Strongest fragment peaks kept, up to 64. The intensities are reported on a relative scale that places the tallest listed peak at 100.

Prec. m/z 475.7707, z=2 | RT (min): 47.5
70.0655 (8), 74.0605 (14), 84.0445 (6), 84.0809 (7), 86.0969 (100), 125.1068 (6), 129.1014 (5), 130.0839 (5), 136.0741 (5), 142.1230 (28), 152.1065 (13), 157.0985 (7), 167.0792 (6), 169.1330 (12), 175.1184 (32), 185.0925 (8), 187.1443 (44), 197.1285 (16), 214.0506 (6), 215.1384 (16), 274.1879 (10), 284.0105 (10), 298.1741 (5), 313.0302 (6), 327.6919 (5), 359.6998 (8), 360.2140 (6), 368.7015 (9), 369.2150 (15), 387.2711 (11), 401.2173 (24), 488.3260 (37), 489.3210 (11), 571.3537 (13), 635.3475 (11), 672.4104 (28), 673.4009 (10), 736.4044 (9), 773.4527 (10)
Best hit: LTTM(+15.99)TLVR [confident]
PTMs: oxidation on M4; Mass error: +0.2 ppm; Backbone bonds with an ion: 6 of 7; Taxon: Streptococcus pneumoniae; Observed mass: 949.527 Da; Order not fixed by the main ion series: L1-T2
Identified fragments:
74.0605 → imm T
86.0969 → imm L/I
175.1184 → y1
187.1443 → a2
197.1285 → b2-H2O
215.1384 → b2
274.1879 → y2
298.1741 → b3-H2O
359.6998 → y6-H2O++
368.7015 → y6++
387.2711 → y3
488.3260 → y4
571.3537 → y5-CH4SO
635.3475 → y5
736.4044 → y6
773.4527 → y7-CH4SO

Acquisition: The study's record names Streptococcus pneumoniae TIGR4 and Streptococcus pneumoniae D39. The protein sample was treated with trypsin for digestion. Note that the data were acquired on Q Exactive HF with HCD fragmentation.